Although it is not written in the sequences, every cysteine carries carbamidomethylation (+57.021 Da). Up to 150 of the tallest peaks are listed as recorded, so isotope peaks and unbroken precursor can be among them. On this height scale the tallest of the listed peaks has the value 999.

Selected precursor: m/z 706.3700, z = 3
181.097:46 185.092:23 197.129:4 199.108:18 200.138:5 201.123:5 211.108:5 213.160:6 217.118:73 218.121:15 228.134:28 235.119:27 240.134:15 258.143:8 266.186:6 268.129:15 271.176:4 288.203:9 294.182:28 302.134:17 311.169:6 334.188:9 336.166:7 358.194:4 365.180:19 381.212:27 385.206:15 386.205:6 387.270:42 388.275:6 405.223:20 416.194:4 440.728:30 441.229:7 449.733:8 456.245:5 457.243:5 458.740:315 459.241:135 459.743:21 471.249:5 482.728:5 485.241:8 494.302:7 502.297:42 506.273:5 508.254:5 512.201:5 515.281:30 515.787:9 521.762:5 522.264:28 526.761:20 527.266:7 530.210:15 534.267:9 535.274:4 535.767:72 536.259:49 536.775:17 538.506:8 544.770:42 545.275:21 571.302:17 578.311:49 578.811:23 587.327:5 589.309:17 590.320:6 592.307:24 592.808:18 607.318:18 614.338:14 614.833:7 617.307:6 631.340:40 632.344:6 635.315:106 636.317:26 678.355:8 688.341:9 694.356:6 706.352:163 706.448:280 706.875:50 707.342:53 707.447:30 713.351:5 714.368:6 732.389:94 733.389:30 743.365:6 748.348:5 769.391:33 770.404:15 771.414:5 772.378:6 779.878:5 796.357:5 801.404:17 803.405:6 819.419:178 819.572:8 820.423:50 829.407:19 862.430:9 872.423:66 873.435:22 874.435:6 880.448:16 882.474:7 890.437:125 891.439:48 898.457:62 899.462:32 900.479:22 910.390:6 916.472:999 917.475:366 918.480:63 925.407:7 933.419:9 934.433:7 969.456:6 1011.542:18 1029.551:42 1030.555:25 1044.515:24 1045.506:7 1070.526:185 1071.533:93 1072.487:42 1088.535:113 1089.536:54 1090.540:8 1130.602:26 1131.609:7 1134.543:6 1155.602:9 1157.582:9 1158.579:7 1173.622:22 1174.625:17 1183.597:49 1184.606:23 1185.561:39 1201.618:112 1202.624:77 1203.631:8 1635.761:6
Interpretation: TAEPHVAPSPTLPSTEDVIR - confident, 99%
Formula: C92H149N25O32; Calculated mass: 2116.0800 Da; Share of listed intensity explained: 71%; Protein match: ARF GTPase-activating protein GIT2 (GIT2, Q14161); Position in protein: 626-645
Interpreted peaks:
288.203  y2
387.270  y3
502.297  y4
631.340  y5
732.389  y6
819.419  y7
916.472  y8
458.740  y8^2
1029.551  y9
515.281  y9^2
1130.602  y10
614.338  y11^2
302.134  b3
635.315  b6
803.405  b8
890.437  b9
1088.535  b11
544.770  b11^2
1201.618  b12
271.176  y2-NH3
801.404  y7-H2O
898.457  y8-H2O
449.733  y8-H2O^2
1011.542  y9-H2O
506.273  y9-H2O^2
617.307  b6-H2O
688.341  b7-H2O
872.423  b9-H2O
485.241  b10-H2O^2
1070.526  b11-H2O
535.767  b11-H2O^2
592.307  b12-H2O^2
607.318  a6
1173.622  a12
181.097  internal PT-H2O
185.092  internal PS
199.108  internal PT
213.160  internal VI
235.119  internal PH
334.188  internal PHV
405.223  internal PHVA
530.210  internal PSTED
589.309  internal PHVAPS
388.275  y3 iso1
459.241  y8^2 iso1
459.743  y8^2 iso2
515.787  y9^2 iso1
545.275  b11^2 iso1
592.808  b12-H2O^2 iso1
632.344  y5 iso1
636.317  b6 iso1
733.389  y6 iso1
820.423  y7 iso1
891.439  b9 iso1
899.462  y8-H2O iso1
917.475  y8 iso1
918.480  y8 iso2
1030.555  y9 iso1
1071.533  b11-H2O iso1
1089.536  b11 iso1
1090.540  b11 iso2
1131.609  y10 iso1
1174.625  a12 iso1
1202.624  b12 iso1
1203.631  b12 iso2

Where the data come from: The sample was sourced from Homo sapiens. Sample details: material: exosomes (extracellular vesicles) from AML blasts; clinical group: acute myeloid leukemia; method: LC-MS/MS, Q Exactive. Acquired with HCD fragmentation.